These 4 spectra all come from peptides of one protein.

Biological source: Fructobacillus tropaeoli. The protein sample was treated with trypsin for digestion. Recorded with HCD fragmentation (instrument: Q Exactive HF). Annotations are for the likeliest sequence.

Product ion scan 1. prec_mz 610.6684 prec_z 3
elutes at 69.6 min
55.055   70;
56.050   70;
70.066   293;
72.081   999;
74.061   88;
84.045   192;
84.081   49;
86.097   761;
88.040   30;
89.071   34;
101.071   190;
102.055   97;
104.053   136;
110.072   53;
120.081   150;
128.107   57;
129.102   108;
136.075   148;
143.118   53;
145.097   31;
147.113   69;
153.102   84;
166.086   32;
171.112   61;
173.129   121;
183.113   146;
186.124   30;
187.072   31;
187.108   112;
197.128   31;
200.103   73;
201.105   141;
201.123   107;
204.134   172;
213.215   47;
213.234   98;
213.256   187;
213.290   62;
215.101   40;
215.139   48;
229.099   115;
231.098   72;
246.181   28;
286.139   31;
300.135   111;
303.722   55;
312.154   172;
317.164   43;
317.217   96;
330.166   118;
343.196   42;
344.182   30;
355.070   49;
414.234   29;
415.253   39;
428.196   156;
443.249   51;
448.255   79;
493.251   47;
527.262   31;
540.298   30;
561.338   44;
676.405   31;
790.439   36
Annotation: 147.113: y1; 74.061: y1 2+; 204.134: y2; 317.217: y3; 448.255: y4; 561.338: y5; 790.439: y7; 201.123: b2; 330.166: b3; 443.249: b4; 540.298: b5; 129.102: y1-H2O; 186.124: y2-H2O; 187.108: y2-NH3; 183.113: b2-H2O; 312.154: b3-H2O; 173.129: a2; 415.253: a4; 143.118: internal VA-CO; 171.112: internal VA; 200.103: internal AQ; 201.105: internal PM-CO; 229.099: internal PM; 231.098: internal TE; 300.135: internal PMA; 343.196: internal TQI; 344.182: internal TEI; 414.234: internal ATQI; 428.196: internal PMAQ; 527.262: internal PMAQV; 70.066: imm. P; 72.081: imm. V; 84.045: imm. E-H2O; 84.081: imm. K-NH3; 86.097: imm. L/I; 101.071: imm. Q; 102.055: imm. E; 104.053: imm. M
Sequence: VTEIPMAQVATQIMLGK, 0.99

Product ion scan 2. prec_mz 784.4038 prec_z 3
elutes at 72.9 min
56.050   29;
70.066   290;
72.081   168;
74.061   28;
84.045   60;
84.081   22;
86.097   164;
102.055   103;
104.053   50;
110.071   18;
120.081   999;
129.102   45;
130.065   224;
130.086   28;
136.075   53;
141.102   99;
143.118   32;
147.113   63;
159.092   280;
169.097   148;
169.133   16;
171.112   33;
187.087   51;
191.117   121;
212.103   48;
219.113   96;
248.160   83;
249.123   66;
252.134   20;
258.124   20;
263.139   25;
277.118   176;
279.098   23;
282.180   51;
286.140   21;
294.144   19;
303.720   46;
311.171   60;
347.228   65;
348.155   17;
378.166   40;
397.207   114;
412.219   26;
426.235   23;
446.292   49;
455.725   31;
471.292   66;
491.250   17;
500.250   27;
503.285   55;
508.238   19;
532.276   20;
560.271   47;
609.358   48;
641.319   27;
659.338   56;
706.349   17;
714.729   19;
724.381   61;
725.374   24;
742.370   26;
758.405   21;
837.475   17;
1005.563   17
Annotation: 147.113: y1; 74.061: y1 2+; 248.160: y2; 347.228: y3; 446.292: y4; 609.358: y5; 724.381: y6; 837.475: y7; 1005.563: y9; 503.285: y9 2+; 212.103: b2; 311.171: b3; 412.219: b4; 641.319: b6; 742.370: b7; 129.102: y1-H2O; 130.086: y1-NH3; 294.144: b3-NH3; 141.102: internal PA-CO; 169.097: internal PA; 191.117: internal AF-CO; 219.113: internal AF; 249.123: internal FE-CO; 258.124: internal WA; 263.139: internal YV; 277.118: internal FE; 279.098: internal DY; 282.180: internal PAL; 348.155: internal AFE; 378.166: internal DYV; 397.207: internal PALD; 426.235: internal PVTQ; 491.250: internal LDYV; 560.271: internal PALDY; 659.338: internal PALDYV; 70.066: imm. P; 72.081: imm. V; 84.045: imm. E-H2O; 84.081: imm. K-NH3; 86.097: imm. L/I; 102.055: imm. E; 120.081: imm. F; 136.075: imm. Y; 159.092: imm. W
Sequence: NPVTQTTWAAFEPALDYVVTK, 0.99

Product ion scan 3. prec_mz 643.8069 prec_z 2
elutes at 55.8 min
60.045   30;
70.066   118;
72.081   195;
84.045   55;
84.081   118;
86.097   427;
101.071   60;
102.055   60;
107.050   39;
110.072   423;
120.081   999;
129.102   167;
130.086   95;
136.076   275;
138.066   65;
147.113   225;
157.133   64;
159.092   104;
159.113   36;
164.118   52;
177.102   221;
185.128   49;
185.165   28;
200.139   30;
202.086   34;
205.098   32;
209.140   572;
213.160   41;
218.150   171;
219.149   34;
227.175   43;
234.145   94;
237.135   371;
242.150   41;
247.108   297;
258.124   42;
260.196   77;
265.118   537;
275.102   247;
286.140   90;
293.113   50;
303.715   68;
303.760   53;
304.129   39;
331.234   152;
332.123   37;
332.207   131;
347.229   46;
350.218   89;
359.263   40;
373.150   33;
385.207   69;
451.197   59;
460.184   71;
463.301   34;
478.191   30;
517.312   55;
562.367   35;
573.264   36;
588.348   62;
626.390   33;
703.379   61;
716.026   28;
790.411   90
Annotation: 147.113: y1; 218.150: y2; 331.234: y3; 517.312: y4; 588.348: y5; 703.379: y6; 790.411: y7; 293.113: b2; 129.102: y1-H2O; 130.086: y1-NH3; 200.139: y2-H2O; 275.102: b2-H2O; 332.123: b3-H2O; 102.055: a1; 265.118: a2; 157.133: internal LA-CO; 177.102: internal GF-CO; 185.128: internal LA; 205.098: internal GF; 258.124: internal AW; 373.150: internal DAW; 460.184: internal SDAW; 60.045: imm. S; 84.045: imm. E-H2O; 84.081: imm. K-NH3; 86.097: imm. L/I; 120.081: imm. F; 136.076: imm. Y; 159.092: imm. W
Sequence: EYGFSDAWLAK, 0.99

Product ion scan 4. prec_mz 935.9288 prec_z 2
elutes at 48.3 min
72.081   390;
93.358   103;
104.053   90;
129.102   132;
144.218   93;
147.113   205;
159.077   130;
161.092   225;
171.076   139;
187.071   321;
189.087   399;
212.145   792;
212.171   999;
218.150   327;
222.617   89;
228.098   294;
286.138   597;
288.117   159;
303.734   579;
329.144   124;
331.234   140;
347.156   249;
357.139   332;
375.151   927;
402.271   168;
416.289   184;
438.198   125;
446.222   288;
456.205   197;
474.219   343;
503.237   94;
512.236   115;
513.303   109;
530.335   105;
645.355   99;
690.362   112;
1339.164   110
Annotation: 147.113: y1; 218.150: y2; 331.234: y3; 402.271: y4; 530.335: y5; 645.355: y6; 189.087: b2; 375.151: b4; 474.219: b5; 129.102: y1-H2O; 513.303: y5-NH3; 171.076: b2-H2O; 228.098: b3-H2O; 357.139: b4-H2O; 456.205: b5-H2O; 161.092: a2; 347.156: a4; 446.222: a5; 159.077: internal TG; 187.071: internal GE; 286.138: internal GEV; 288.117: internal TGE; 72.081: imm. V; 104.053: imm. M
Sequence: STGEVMGTADNYDQALAK, 0.99

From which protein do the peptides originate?
Carbamoyl phosphate synthase large chain (carB, A0ABM9MYW1).

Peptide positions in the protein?
NPVTQTTWAAFEPALDYVVTK (336-356), EYGFSDAWLAK (487-497), VTEIPMAQVATQIMLGK (847-863), STGEVMGTADNYDQALAK (906-923).

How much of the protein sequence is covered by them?
Together they cover 67 out of 1056 residues (6%).